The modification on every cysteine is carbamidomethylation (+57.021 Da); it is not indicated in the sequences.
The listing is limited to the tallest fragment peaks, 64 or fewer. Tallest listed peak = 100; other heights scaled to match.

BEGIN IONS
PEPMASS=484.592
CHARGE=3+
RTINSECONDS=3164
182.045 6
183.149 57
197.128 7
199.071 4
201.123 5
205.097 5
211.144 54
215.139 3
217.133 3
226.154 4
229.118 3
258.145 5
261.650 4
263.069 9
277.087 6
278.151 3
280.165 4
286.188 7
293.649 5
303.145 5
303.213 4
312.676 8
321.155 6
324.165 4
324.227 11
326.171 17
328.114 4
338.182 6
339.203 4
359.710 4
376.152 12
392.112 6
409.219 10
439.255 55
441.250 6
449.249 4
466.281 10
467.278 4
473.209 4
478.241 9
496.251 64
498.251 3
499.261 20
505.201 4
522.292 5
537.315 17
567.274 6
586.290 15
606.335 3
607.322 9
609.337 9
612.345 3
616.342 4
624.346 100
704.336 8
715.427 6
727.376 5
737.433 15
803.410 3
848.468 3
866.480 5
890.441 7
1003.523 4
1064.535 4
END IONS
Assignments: 183.149 [a2] | 201.123 [int. IS] | 211.144 [b2] | 229.118 [int. LD] | 263.069 [int. DM(ox)] | 277.087 [int. M(ox)E] | 286.188 [y2-NH3] | 303.213 [y2] | 312.676 [y5^2] | 324.227 [b3] | 376.152 [int. LDM(ox)] | 392.112 [int. DM(ox)E] | 439.255 [b4] | 449.249 [y3-NH3] | 466.281 [y3] | 478.241 [int. SAYR] | 498.251 [y8-H2O^2] | 522.292 [b5-CH4SO] | 537.315 [y4] | 586.290 [b5] | 606.335 [y5-H2O] | 607.322 [y5-NH3] | 624.346 [y5] | 737.433 [y6] | 848.468 [y7-H2O] | 866.480 [y7] | 1064.535 [y9-CH4SO]
Rank 1: (+26)-LALDM(ox)EISAYRK
Probability correct: 0.90
Could also be: none
PTMs: an acetaldehyde adduct on the N-terminus and oxidation on M5
Monoisotopic mass: 1450.7490 Da
Share of listed intensity explained: 62%
Bond coverage: 9 of 11
From protein: Lamin-B1 (LMNB1, P20700)
Position in protein: 368-379
Neutral mass: 1450.754 Da
Order taken from the database: L1-A2, R11-K12

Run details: Digestion protease: trypsin. Run on Q Exactive, fragmented with HCD.